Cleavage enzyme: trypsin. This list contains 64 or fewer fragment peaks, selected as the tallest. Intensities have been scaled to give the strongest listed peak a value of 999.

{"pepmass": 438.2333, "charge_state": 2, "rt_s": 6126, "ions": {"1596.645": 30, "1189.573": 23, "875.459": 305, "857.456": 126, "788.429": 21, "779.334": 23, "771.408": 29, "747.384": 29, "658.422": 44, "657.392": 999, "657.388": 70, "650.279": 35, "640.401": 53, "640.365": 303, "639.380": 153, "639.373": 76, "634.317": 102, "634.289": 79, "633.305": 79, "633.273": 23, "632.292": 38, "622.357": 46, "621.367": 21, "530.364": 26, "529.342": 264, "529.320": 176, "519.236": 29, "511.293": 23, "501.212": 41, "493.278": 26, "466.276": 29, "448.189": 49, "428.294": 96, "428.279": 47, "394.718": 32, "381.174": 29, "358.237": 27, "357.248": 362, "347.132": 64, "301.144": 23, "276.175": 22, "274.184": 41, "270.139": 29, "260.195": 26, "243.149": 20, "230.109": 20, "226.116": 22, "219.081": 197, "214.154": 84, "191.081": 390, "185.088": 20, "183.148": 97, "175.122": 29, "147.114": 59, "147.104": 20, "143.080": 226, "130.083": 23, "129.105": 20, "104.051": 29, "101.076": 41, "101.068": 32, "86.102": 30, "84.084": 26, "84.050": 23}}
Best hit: SMQTAPIK [99%]
PTMs: none | Molecular formula: C37H66N10O12S | Explained intensity: 54% | Bond coverage: 7 of 7 | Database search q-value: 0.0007 | Observed mass: 874.452 Da | Residues the ladder does not order: none
Fragment ions:
M immonium: 104.051
y1+: 147.114
b2+: 219.081
y2+: 260.195
b3+: 347.132
y3+: 357.248
y7++: 394.718
y4+: 428.294
b4+: 448.189
b5-H2O+: 501.212
y5+: 529.342
y6-H2O+: 639.380
y6-NH3+: 640.365
y6+: 657.392
y7-NH3+: 771.408
y7+: 788.429
p+: 875.459